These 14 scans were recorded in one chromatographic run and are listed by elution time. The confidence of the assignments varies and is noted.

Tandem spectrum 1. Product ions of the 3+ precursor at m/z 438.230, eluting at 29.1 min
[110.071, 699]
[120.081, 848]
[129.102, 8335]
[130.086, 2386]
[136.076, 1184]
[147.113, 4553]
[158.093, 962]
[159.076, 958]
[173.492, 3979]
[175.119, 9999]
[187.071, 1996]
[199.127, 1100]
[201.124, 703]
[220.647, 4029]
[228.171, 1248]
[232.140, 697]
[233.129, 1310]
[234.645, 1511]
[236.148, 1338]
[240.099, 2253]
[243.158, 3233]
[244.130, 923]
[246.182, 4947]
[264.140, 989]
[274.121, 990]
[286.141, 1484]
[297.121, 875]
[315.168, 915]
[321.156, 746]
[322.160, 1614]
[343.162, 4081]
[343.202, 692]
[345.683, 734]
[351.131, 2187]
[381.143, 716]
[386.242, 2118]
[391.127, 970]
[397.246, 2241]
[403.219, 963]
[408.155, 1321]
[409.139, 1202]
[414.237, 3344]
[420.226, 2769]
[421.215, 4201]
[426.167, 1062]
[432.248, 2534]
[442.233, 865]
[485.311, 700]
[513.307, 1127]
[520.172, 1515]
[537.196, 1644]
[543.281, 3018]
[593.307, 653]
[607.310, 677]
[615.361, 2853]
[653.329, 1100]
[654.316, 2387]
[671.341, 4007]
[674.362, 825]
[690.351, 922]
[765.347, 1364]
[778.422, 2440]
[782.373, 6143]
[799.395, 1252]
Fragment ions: 129.102 (y1-H2O), 130.086 (y1-NH3), 147.113 (y1), 228.171 (b2), 246.182 (y2), 286.141 (internal DAV), 297.121 (internal QQ[Ammonia-loss]G), 315.168 (internal KDA), 343.202 (b3), 386.242 (a4), 414.237 (b4), 426.167 (internal EQQ[Ammonia-loss]G), 432.248 (y4), 485.311 (a5), 513.307 (b5), 543.281 (y5), 607.310 (y11^2), 653.329 (y6-H2O), 654.316 (y6-NH3), 671.341 (y6), 782.373 (y7-H2O)
First choice: VKDAVEQQ[Ammonia-loss]GEVK [45%]; alternatively VKDAVEQ[Ammonia-loss]QGEVK [30%]

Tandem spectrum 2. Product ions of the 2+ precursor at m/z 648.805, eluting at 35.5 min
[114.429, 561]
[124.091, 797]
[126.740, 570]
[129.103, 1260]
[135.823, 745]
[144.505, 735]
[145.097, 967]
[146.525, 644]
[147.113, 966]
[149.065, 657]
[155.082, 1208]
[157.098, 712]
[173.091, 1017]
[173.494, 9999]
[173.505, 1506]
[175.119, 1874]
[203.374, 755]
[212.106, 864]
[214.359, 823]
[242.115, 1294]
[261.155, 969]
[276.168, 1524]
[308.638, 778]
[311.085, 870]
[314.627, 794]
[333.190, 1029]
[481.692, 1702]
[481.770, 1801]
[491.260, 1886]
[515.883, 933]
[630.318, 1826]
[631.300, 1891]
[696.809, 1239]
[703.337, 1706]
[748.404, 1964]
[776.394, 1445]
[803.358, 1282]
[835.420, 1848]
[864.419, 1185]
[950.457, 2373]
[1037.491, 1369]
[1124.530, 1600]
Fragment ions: 145.097 (a2), 155.082 (b2-H2O), 173.091 (b2), 175.119 (y1), 242.115 (b3-H2O), 333.190 (y3), 491.260 (y5), 748.404 (y8), 835.420 (y9), 950.457 (y10), 1037.491 (y11), 1124.530 (y12)
First choice: ATSSS[Formyl]SGSLSATGR [75%]; alternatively ATSSSSGS[Formyl]LSATGR [5%]

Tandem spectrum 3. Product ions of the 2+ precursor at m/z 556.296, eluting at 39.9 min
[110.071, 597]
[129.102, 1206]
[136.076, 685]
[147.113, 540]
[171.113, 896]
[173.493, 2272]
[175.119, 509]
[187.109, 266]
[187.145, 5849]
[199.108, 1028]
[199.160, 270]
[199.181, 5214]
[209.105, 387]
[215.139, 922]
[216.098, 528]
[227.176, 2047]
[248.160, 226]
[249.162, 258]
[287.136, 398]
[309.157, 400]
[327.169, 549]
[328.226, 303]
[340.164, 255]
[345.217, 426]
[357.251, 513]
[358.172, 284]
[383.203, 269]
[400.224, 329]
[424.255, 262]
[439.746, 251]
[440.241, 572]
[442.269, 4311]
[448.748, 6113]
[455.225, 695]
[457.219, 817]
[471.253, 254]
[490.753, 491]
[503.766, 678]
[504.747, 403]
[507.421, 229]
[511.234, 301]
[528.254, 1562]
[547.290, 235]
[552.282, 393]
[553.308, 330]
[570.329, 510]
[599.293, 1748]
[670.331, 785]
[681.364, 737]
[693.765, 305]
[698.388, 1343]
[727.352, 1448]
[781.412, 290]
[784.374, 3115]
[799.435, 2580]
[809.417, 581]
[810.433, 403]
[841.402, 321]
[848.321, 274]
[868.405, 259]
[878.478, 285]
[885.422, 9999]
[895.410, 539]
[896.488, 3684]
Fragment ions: 175.119 (y1), 187.145 (internal IT-CO), 199.181 (a2), 215.139 (internal IT), 216.098 (internal TGG), 227.176 (b2), 287.136 (internal TGGA), 328.226 (b3), 424.255 (b5-H2O), 442.269 (b5), 457.219 (y4), 490.753 (y11-H2O^2), 511.234 (y5-NH3), 528.254 (y5), 547.290 (precursor-H2O^2), 599.293 (y6), 670.331 (y7), 727.352 (y8), 784.374 (y9), 885.422 (y10)
First choice: IITGGAAAQD[Dehydrated]GR [85%]

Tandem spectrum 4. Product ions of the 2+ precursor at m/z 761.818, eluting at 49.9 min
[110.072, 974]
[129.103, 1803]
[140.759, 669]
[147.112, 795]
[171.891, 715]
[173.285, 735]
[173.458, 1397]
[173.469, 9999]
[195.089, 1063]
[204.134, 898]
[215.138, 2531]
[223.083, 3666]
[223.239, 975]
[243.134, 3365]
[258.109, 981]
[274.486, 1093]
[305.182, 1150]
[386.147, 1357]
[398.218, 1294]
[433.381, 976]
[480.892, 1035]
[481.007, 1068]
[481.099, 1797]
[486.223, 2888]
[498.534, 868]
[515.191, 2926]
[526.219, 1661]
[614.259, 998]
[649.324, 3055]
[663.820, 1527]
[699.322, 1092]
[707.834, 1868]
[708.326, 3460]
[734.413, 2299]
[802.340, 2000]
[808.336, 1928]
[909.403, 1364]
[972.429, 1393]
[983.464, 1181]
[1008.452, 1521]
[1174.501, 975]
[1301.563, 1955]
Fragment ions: 110.072 (H immonium), 129.103 (y1-H2O), 147.112 (y1), 195.089 (a2), 204.134 (y2), 223.083 (b2), 305.182 (y3), 386.147 (b3), 515.191 (b4), 614.259 (b5), 808.336 (y8), 1008.452 (y10)
First choice: [Formyl]-GHYEVTGSDDETGK [85%]

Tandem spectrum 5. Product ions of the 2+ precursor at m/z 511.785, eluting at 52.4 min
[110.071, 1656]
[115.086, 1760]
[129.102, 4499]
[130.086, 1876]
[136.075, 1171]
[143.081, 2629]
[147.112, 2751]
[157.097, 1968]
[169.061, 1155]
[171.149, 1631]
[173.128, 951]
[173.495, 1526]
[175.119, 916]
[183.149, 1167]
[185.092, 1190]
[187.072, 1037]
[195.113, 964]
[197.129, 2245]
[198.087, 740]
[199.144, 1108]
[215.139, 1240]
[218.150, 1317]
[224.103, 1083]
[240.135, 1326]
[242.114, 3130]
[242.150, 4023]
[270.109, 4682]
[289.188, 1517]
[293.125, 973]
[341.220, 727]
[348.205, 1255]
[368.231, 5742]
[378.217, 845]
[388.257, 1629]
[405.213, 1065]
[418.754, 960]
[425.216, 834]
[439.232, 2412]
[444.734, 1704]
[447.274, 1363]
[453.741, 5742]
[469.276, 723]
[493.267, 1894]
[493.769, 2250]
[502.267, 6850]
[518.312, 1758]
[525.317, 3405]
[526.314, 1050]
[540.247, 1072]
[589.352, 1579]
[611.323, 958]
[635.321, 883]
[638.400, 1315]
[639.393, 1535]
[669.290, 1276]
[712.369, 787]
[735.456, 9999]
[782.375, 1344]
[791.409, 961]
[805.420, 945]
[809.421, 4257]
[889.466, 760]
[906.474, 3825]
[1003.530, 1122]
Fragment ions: 110.071 (H immonium), 129.102 (y1-H2O), 130.086 (y1-NH3), 147.112 (y1), 169.061 (b2-H2O), 187.072 (b2), 218.150 (y2), 242.150 (internal VAA), 270.109 (b3-H2O), 289.188 (y3), 348.205 (internal PLH), 368.231 (y7^2), 388.257 (y4), 418.754 (y8^2), 447.274 (internal PLHV), 469.276 (y9^2), 518.312 (internal PLHVA), 525.317 (y5), 589.352 (internal PLHVAA), 635.321 (b6), 638.400 (y6), 735.456 (y7), 805.420 (b8)
First choice: [Formyl]-GTTPLHVAAK [85%]

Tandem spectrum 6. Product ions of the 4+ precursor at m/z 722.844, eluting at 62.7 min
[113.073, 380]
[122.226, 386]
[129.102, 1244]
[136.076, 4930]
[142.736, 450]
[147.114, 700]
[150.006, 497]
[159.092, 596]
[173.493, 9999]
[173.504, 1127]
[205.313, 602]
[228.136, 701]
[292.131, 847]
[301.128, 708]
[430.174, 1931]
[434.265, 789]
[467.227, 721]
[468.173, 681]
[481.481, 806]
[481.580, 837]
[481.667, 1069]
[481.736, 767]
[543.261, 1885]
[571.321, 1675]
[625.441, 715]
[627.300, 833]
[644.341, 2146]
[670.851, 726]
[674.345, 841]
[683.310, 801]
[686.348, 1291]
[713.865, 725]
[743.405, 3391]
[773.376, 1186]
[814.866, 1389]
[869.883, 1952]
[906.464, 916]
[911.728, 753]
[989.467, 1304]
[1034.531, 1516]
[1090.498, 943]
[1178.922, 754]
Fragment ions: 129.102 (y1-H2O), 136.076 (Y immonium), 147.114 (y1), 228.136 (internal QV), 292.131 (internal YQ), 434.265 (y4), 571.321 (y5), 627.300 (b6-NH3), 644.341 (b6), 686.348 (y6), 743.405 (b7), 773.376 (y7), 869.883 (y16-NH3^2), 906.464 (b8), 989.467 (y9), 1034.531 (b9), 1090.498 (y10)
First choice: KQATTNVYQVQTGSEYTDTSN[Deamidated]HSSLK [90%]

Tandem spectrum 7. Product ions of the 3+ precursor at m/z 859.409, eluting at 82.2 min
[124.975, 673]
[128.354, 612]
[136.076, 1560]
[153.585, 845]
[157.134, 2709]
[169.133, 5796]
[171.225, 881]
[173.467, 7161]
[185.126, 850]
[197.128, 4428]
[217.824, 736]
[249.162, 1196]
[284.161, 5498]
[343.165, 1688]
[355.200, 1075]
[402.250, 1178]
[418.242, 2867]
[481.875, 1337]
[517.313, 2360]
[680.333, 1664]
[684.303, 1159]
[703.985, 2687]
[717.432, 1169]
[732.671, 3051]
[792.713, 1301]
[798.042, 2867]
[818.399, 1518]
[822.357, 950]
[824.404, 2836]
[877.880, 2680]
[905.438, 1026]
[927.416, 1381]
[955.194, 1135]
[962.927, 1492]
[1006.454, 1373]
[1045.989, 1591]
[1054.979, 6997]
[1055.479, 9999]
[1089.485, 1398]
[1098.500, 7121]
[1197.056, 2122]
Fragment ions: 157.134 (a2), 185.126 (b2), 284.161 (internal PVS), 343.165 (internal SPSA), 355.200 (internal PSAV), 418.242 (y4), 517.313 (y5), 717.432 (y7), 798.042 (y23^3), 822.357 (y15^2), 877.880 (y16^2), 927.416 (y17^2), 962.927 (y18^2), 1006.454 (y19^2), 1045.989 (y20-H2O^2), 1054.979 (y20^2), 1055.479 (y20^2 iso1), 1089.485 (y21-H2O^2), 1098.500 (y21^2)
First choice: AIPVSPSAVE[Dehydrated]EDEDEDGHTVVATAR [10%]; alternatively AIPVSPSAVEED[Dehydrated]EDEDGHTVVATAR [5%]; alternatively AIPVSPSAVEEDED[Dehydrated]EDGHTVVATAR [5%]; alternatively AIPVSPSAVEEDEDED[Dehydrated]GHTVVATAR [5%]

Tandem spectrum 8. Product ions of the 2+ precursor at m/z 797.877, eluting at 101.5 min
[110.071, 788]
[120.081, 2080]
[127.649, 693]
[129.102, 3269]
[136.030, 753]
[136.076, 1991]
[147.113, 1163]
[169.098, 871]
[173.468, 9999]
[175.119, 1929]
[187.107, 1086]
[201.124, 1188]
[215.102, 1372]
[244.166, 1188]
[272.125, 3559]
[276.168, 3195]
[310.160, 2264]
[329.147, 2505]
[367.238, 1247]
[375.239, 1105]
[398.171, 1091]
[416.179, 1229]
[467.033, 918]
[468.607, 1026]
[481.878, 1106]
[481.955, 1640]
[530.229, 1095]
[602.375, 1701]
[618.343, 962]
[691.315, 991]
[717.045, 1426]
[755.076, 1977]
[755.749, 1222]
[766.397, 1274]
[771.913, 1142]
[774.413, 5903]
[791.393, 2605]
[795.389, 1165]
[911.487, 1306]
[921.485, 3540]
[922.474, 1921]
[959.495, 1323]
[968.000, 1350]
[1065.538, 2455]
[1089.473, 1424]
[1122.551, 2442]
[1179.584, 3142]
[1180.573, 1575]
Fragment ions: 120.081 (F immonium), 175.119 (y1), 187.107 (a2), 201.124 (internal VT), 215.102 (b2), 272.125 (b3), 276.168 (y2), 329.147 (b4), 375.239 (y3), 398.171 (b5-H2O), 416.179 (b5), 530.229 (b7), 774.413 (y7), 921.485 (y8), 1065.538 (y10), 1122.551 (y11), 1179.584 (y12)
First choice: [Formyl]-SVGGSGGGSFGDNLVTR [80%]; alternatively S[Formyl]VGGSGGGSFGDNLVTR [5%]

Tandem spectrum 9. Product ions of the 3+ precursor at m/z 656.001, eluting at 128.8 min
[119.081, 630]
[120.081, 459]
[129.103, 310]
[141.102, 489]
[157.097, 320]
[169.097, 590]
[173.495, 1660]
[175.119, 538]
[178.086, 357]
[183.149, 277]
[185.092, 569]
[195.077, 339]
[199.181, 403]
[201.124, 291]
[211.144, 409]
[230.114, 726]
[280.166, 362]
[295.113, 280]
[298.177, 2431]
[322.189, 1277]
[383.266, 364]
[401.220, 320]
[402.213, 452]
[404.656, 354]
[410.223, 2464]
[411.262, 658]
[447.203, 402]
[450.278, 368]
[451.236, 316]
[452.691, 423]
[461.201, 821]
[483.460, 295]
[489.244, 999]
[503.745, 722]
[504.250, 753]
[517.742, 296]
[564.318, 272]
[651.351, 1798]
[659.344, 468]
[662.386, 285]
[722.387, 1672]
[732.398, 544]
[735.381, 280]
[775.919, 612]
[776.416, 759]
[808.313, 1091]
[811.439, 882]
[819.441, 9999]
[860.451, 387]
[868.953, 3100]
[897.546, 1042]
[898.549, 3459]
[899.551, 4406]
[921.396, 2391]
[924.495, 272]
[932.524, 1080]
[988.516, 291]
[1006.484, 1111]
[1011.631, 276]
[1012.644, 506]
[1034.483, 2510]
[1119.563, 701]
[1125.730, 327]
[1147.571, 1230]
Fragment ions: 120.081 (F immonium), 141.102 (internal PA-CO), 169.097 (internal PA), 175.119 (y1), 183.149 (internal LP-CO), 201.124 (internal SI), 211.144 (internal LP), 230.114 (b2), 322.189 (y2), 401.220 (y7-H2O^2), 410.223 (y7^2), 451.236 (y3), 564.318 (y4), 651.351 (y5), 722.387 (y6), 732.398 (y13^2), 775.919 (y14^2), 776.416 (y14^2 iso1), 808.313 (b8), 811.439 (y15^2), 819.441 (y7), 868.953 (y16^2), 921.396 (b9), 932.524 (y8), 1006.484 (a10), 1034.483 (b10), 1147.571 (b11)
First choice: TQDASGPELILPASIEFR with a sodium ion in place of a proton (+21.982 Da); the site is not settled [90%]

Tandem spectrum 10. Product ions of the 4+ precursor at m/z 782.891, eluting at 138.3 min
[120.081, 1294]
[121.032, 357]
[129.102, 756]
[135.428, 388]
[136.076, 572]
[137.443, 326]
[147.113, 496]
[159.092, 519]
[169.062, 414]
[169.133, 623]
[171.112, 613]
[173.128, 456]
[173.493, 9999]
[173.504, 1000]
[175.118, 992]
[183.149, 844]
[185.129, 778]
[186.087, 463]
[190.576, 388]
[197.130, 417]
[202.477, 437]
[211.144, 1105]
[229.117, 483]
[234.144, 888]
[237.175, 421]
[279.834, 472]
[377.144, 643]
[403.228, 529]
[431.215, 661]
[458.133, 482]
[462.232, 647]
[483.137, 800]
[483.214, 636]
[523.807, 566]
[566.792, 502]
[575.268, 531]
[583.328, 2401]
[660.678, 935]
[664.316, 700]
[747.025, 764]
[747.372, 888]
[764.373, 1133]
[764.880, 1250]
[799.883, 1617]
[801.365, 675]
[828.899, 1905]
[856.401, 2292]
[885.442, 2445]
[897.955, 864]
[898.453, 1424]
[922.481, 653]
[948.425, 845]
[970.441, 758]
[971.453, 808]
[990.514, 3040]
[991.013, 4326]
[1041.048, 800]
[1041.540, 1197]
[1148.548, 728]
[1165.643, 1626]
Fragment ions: 120.081 (F immonium), 129.102 (y1-H2O), 147.113 (y1), 159.092 (W immonium), 169.062 (b2-NH3), 186.087 (b2), 234.144 (y2), 660.678 (y17^3), 664.316 (y11^2), 764.373 (y13^2), 764.880 (y13^2 iso1), 801.365 (b7), 828.899 (y14^2), 885.442 (y15^2), 948.425 (b8), 990.514 (y17^2), 991.013 (y17^2 iso1), 1041.048 (y18^2), 1148.548 (b10)
First choice: GQWDKGEFVTPLLETVSSFRPNEFESK selected as M+1 [90%]

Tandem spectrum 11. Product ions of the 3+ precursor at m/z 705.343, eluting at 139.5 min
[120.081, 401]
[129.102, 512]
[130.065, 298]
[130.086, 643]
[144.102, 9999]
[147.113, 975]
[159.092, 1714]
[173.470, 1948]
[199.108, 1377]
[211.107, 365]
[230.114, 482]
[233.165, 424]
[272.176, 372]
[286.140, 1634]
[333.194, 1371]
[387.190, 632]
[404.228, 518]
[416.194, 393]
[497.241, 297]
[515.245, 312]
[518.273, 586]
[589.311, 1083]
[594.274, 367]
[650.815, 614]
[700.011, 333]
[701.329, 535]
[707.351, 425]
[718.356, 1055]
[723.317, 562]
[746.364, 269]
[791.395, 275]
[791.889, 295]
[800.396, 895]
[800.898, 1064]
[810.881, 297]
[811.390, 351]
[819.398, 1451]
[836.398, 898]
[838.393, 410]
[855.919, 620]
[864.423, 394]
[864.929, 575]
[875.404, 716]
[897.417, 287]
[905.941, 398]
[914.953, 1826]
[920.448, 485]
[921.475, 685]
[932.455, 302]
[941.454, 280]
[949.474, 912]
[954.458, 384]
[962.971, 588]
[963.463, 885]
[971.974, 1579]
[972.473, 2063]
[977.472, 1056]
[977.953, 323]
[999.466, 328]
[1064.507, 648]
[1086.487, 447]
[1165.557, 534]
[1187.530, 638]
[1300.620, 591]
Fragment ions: none
First choice: no reliable match

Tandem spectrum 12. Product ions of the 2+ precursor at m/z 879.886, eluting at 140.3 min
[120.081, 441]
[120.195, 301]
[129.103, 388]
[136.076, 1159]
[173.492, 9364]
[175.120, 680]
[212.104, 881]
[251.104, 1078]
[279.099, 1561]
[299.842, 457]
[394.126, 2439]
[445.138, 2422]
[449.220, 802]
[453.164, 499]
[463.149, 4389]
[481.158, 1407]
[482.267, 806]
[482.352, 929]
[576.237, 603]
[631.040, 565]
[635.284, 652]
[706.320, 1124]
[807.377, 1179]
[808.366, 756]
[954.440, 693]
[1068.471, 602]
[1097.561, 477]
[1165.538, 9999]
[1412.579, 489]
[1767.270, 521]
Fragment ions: 120.081 (F immonium), 136.076 (Y immonium), 175.120 (y1), 212.104 (internal PN), 251.104 (a2), 279.099 (b2), 394.126 (b3), 449.220 (y3), 453.164 (a4), 463.149 (b4-H2O), 481.158 (b4), 576.237 (b5-H2O), 635.284 (y5), 706.320 (y6), 807.377 (y7), 954.440 (y8), 1165.538 (y10)
First choice: [Formyl]-SYDSLPNFTAADC[Carboxymethyl]LR [75%]; alternatively S[Formyl]YDSLPNFTAADC[Carboxymethyl]LR [15%]

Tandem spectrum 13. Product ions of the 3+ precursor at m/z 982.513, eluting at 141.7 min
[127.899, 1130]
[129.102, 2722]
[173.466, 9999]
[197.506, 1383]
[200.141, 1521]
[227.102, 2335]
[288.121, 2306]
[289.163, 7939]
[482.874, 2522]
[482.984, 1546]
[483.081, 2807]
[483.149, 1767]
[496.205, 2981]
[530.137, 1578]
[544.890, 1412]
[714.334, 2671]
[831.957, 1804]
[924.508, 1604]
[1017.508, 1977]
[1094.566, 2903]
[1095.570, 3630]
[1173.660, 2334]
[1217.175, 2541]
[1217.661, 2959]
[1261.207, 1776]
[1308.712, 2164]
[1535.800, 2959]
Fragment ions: 227.102 (b2), 288.121 (internal TGE), 289.163 (y2), 496.205 (b5-H2O), 714.334 (y5), 831.957 (y14^2), 1094.566 (y9), 1095.570 (y9 iso1), 1308.712 (y11)
First choice: EPTGESSGLQLLAKPELTPLGIFYN[Deamidated]NR [60%]

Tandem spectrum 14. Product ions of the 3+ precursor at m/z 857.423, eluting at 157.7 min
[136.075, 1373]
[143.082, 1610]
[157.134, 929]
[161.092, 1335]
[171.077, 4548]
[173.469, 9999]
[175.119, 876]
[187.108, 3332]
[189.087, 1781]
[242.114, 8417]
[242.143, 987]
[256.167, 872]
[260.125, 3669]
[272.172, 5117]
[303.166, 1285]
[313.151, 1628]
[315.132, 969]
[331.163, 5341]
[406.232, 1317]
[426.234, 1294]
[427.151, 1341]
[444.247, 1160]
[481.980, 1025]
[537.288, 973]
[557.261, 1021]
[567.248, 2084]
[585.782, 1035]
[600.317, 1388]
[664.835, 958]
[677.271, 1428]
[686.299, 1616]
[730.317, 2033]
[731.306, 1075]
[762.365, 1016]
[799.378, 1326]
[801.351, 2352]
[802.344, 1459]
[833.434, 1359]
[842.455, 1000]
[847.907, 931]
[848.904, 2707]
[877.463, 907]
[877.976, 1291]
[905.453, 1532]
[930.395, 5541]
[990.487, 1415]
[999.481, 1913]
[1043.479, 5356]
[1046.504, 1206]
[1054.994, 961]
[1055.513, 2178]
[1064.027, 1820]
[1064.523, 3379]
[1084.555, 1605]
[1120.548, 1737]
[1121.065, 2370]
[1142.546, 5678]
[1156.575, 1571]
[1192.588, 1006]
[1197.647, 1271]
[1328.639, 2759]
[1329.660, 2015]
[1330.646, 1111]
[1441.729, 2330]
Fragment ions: 136.075 (Y immonium), 143.082 (internal AA), 161.092 (a2), 171.077 (b2-H2O), 189.087 (b2), 242.114 (b3-H2O), 256.167 (internal AAL), 260.125 (b3), 303.166 (a4), 313.151 (b4-H2O), 315.132 (internal DAQ), 331.163 (b4), 406.232 (y4), 426.234 (b5-H2O), 444.247 (b5), 567.248 (y5), 664.835 (y11^2), 730.317 (y6), 801.351 (y7), 833.434 (y14-NH3^2), 877.463 (y15^2), 930.395 (y8), 990.487 (y17-H2O^2), 999.481 (y17^2), 1043.479 (y9), 1055.513 (y18-NH3^2), 1064.027 (y18^2), 1064.523 (y18^2 iso1), 1120.548 (y19^2), 1142.546 (y10), 1328.639 (y11), 1441.729 (y12)
First choice: STAALEEDAQILK[Carboxymethyl]VIEAYC[Carboxymethyl]TSAK [75%]

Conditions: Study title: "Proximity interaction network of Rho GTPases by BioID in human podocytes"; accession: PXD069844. The origin of the sample is Homo sapiens. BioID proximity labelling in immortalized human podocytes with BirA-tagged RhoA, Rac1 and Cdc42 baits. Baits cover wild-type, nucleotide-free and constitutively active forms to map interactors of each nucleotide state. Recorded for this sample: material: immortalized podocytes, streptavidin pulldown; treatment: BioID bait Rac1; genotype: nucleotide-free mutant. The protein sample was treated with trypsin for digestion. Run on Orbitrap Fusion.